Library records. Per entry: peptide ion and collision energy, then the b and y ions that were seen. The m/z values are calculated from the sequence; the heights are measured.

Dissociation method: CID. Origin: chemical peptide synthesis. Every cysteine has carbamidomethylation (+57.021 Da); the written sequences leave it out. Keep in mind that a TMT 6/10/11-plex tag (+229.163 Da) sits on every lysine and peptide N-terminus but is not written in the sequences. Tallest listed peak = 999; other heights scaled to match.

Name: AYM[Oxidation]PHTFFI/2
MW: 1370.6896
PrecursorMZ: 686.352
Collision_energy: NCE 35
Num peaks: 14
279.170 30 y_2
301.207 10 b_1
423.212 110 b_5 2+
426.239 10 y_3
464.271 280 b_2
473.736 340 b_6 2+
527.286 20 y_4
547.271 539 b_7 2+
611.306 240 b_3
620.805 999 b_8 2+
664.345 40 y_5
761.398 70 y_6
845.418 110 b_5
946.465 40 b_6

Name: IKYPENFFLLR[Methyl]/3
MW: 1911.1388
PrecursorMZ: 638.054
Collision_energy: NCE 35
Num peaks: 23
189.135 80 y_1
302.219 10 y_2
343.254 120 b_1
350.760 290 b_2 2+
415.303 30 y_3
432.291 539 b_3 2+
480.818 30 b_4 2+
525.293 60 y_8 2+
545.339 450 b_5 2+
562.371 90 y_4
602.361 460 b_6 2+
675.895 519 b_7 2+
700.512 50 b_2
709.440 90 y_5
749.429 979 b_8 2+
785.453 390 y_10 2+
805.971 999 b_9 2+
823.482 180 y_6
862.513 280 b_10 2+
863.576 270 b_3
952.525 40 y_7
1049.578 270 y_8
1212.641 50 y_9

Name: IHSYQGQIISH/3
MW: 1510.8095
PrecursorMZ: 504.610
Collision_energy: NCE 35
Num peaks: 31
156.077 270 y_1
235.142 40 y_4 2+
240.660 80 b_2 2+
243.109 230 y_2
284.176 230 b_3 2+
299.171 30 y_5 2+
327.682 20 y_6 2+
343.254 200 b_1
356.193 340 y_3
365.708 250 b_4 2+
391.711 90 y_7 2+
429.737 679 b_5 2+
458.248 400 b_6 2+
469.277 729 y_4
473.243 140 y_8 2+
480.313 440 b_2
516.759 40 y_9 2+
522.277 829 b_7 2+
567.345 220 b_3
578.819 999 b_8 2+
585.289 50 y_10 2+
597.336 110 y_5
635.361 360 b_9 2+
654.357 609 y_6
678.877 749 b_10 2+
730.409 200 b_4
782.416 270 y_7
858.467 30 b_5
915.489 20 b_6
945.479 30 y_8
1043.547 10 b_7

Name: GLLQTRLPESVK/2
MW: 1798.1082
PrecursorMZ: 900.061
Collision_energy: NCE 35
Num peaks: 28
287.192 90 b_1
376.276 679 y_1
400.276 160 b_2
451.281 20 y_6 2+
475.344 90 y_2
513.360 330 b_3
562.376 999 y_3
579.856 20 y_8 2+
619.377 220 b_9 2+
641.418 340 b_4
643.885 20 y_9 2+
662.893 120 b_10 2+
691.419 60 y_4
700.427 110 y_10 2+
712.427 190 b_11 2+
742.466 100 b_5
756.969 110 y_11 2+
788.472 939 y_5
1011.651 270 b_7
1057.657 30 y_7
1108.704 10 b_8
1158.704 260 y_8
1237.747 869 b_9
1286.763 130 y_9
1324.779 90 b_10
1399.847 140 y_10
1423.847 519 b_11
1512.931 50 y_11

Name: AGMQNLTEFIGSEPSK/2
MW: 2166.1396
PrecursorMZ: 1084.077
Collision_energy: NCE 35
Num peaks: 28
358.229 50 b_2
376.276 150 y_1
463.308 40 y_2
489.269 80 b_3
560.361 999 y_3
617.328 130 b_4
689.403 90 y_4
731.371 280 b_5
776.435 120 y_5
833.457 669 y_6
844.455 270 b_6
945.503 190 b_7
946.541 380 y_7
1074.545 80 b_8
1093.609 200 y_8
1221.614 380 b_9
1222.652 460 y_9
1323.699 210 y_10
1334.698 370 b_10
1391.719 100 b_11
1436.783 60 y_11
1478.751 70 b_12
1550.826 60 y_12
1607.794 290 b_13
1678.885 20 y_13
1791.878 30 b_15
1809.925 20 y_14
1866.947 20 y_15

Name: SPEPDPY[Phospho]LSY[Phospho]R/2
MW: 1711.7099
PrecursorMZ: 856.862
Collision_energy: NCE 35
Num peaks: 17
317.202 90 b_1
414.255 10 b_2
418.149 10 y_2
505.181 40 y_3
543.298 190 b_3
585.717 10 y_8 2+
618.265 40 y_4
698.765 10 y_10 2+
755.377 889 b_5
861.294 30 y_5
958.347 999 y_6
1073.374 20 y_7
1095.460 20 b_7
1170.427 180 y_8
1208.544 30 b_8
1299.469 10 y_9
1396.522 100 y_10

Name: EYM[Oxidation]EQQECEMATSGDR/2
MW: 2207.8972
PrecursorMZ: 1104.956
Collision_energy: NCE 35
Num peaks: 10
522.276 333 b_2
535.247 333 y_5
606.284 333 y_6
737.325 666 y_7
1026.398 999 y_9
1155.441 333 y_10
1183.514 333 b_7
1283.499 333 y_11
1411.558 333 y_12
1540.600 333 y_13

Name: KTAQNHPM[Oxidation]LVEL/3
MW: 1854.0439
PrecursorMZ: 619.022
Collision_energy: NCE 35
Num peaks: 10
380.260 26 b_3 2+
501.311 131 b_5 2+
548.776 26 y_9 2+
569.840 999 b_6 2+
587.428 53 b_1
691.884 131 b_8 2+
717.385 237 y_6
748.426 158 b_9 2+
797.961 368 b_10 2+
862.482 158 b_11 2+

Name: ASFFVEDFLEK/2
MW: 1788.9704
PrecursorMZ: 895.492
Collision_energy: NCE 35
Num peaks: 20
301.207 80 b_1
376.276 290 y_1
388.239 130 b_2
505.318 200 y_2
535.308 230 b_3
618.402 130 y_3
682.376 400 b_4
765.471 999 y_4
781.445 310 b_5
880.498 320 y_5
910.487 210 b_6
1009.540 330 y_6
1025.514 939 b_7
1108.609 320 y_7
1172.583 170 b_8
1255.677 260 y_8
1285.667 190 b_9
1402.746 120 y_9
1414.709 290 b_10
1489.778 200 y_10

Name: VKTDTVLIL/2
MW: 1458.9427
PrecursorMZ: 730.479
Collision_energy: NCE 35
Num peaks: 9
451.789 180 b_4 2+
502.313 70 b_5 2+
551.847 300 b_6 2+
608.389 999 b_7 2+
664.931 709 b_8 2+
673.413 30 y_6
902.571 10 b_4
1102.687 30 b_6
1215.771 30 b_7

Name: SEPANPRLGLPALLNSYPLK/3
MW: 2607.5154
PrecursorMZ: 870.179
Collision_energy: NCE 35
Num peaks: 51
317.202 50 b_1
375.242 10 y_4 2+
376.276 230 y_1
418.758 90 y_5 2+
446.245 270 b_2
489.360 60 y_2
491.269 50 b_7 2+
532.321 10 y_7 2+
547.811 30 b_8 2+
576.322 20 b_9 2+
586.413 889 y_3
588.863 20 y_8 2+
614.335 40 b_4
632.864 100 b_10 2+
672.908 40 y_10 2+
681.391 50 b_11 2+
716.909 140 b_12 2+
728.378 170 b_5
729.450 50 y_11 2+
749.476 160 y_4
773.451 370 b_13 2+
814.503 30 y_13 2+
825.430 20 b_6
829.993 250 b_14 2+
836.508 200 y_5
887.015 310 b_15 2+
892.553 10 y_14 2+
930.531 240 b_16 2+
941.080 150 y_15 2+
950.551 230 y_6
981.531 20 b_7
998.101 330 y_16 2+
1012.062 390 b_17 2+
1033.620 20 y_17 2+
1060.589 40 b_18 2+
1063.635 110 y_7
1082.146 999 y_18 2+
1094.616 20 b_8
1117.131 190 b_19 2+
1146.667 100 y_19 2+
1176.719 30 y_8
1247.756 80 y_9
1264.721 80 b_10
1344.809 100 y_10
1432.811 20 b_12
1457.893 20 y_11
1514.914 10 y_12
1545.895 20 b_13
1627.998 10 y_13
1658.979 20 b_14
1773.022 10 b_15

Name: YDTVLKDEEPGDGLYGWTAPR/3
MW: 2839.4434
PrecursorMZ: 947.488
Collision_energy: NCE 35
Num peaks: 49
315.672 24 y_5 2+
343.209 73 y_3
344.182 24 y_6 2+
393.234 61 b_1
444.257 49 y_4
508.260 329 b_2
510.767 12 y_9 2+
568.280 24 y_10 2+
589.863 97 b_6 2+
596.791 24 y_11 2+
609.308 73 b_3
630.336 37 y_5
645.317 49 y_12 2+
687.357 122 y_6
708.377 12 b_4
709.839 37 y_13 2+
711.898 305 b_8 2+
774.360 73 y_14 2+
776.419 97 b_9 2+
821.461 158 b_5
824.945 85 b_10 2+
831.873 134 y_15 2+
850.421 158 y_7
853.456 85 b_11 2+
910.970 779 b_12 2+
939.480 158 b_13 2+
963.505 85 y_8
996.022 134 b_14 2+
1010.502 158 y_16 2+
1020.526 999 y_9
1067.044 146 y_17 2+
1106.065 85 b_16 2+
1135.553 146 y_10
1178.719 61 b_6
1192.575 85 y_11
1199.104 24 b_17 2+
1224.616 158 y_20 2+
1249.628 110 b_18 2+
1285.147 49 b_19 2+
1289.627 573 y_12
1293.745 73 b_7
1333.673 183 b_20 2+
1418.670 110 y_13
1422.788 37 b_8
1547.713 219 y_14
1551.831 97 b_9
1648.883 12 b_10
1662.740 61 y_15
1820.932 12 b_12

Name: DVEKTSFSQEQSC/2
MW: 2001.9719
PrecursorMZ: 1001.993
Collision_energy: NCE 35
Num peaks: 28
345.197 120 b_1
394.139 10 y_3
444.266 40 b_2
559.827 40 b_6 2+
573.308 120 b_3
633.361 70 b_7 2+
651.240 20 y_5
676.877 80 b_8 2+
738.272 20 y_6
740.906 260 b_9 2+
805.427 589 b_10 2+
829.898 30 y_12 2+
869.457 999 b_11 2+
885.341 20 y_7
912.973 460 b_12 2+
930.566 160 b_4
972.373 30 y_8
1031.614 50 b_5
1073.420 40 y_9
1118.646 70 b_6
1265.714 120 b_7
1352.746 60 b_8
1430.678 110 y_10
1480.805 50 b_9
1559.721 40 y_11
1609.847 60 b_10
1658.789 110 y_12
1737.906 10 b_11

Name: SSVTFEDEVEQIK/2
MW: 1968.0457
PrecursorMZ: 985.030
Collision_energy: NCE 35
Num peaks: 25
317.202 90 b_1
376.276 649 y_1
404.234 250 b_2
489.360 300 y_2
503.303 390 b_3
604.350 340 b_4
617.418 460 y_3
733.882 110 y_10 2+
746.461 509 y_4
751.419 260 b_5
845.529 360 y_5
880.461 599 b_6
974.572 509 y_6
995.488 999 b_7
1089.599 500 y_7
1124.531 490 b_8
1218.641 370 y_8
1223.599 400 b_9
1352.642 569 b_10
1365.710 380 y_9
1466.758 649 y_10
1480.700 400 b_11
1565.826 120 y_11
1593.785 480 b_12
1652.858 200 y_12